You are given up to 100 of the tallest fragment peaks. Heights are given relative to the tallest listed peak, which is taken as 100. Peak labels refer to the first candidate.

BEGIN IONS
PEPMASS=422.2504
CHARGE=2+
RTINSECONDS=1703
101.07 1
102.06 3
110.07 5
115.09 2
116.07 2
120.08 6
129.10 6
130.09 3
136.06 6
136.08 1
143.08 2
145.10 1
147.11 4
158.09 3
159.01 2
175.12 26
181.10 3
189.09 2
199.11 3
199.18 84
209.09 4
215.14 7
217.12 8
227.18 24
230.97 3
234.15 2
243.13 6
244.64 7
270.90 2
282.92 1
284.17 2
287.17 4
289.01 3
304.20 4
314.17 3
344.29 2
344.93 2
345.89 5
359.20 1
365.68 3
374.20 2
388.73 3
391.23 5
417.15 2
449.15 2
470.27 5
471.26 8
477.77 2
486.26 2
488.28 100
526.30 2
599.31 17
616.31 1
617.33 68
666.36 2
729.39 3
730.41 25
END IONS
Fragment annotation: 102.06 immonium E; 158.09 y1-NH3; 175.12 y1; 199.18 a2; 215.14 LE-CO internal; 227.18 b2; 243.13 LE internal; 244.64 y4++; 314.17 ELA internal; 470.27 y4-H2O; 471.26 y4-NH3; 488.28 y4; 599.31 y5-H2O; 617.33 y5; 730.41 y6
First choice: ILEELAR (prob. 80%); else other (prob. 20%)

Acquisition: Sample organism: Drosophila melanogaster. enzyme=trypsin. Recorded with HCD fragmentation (instrument: Q Exactive).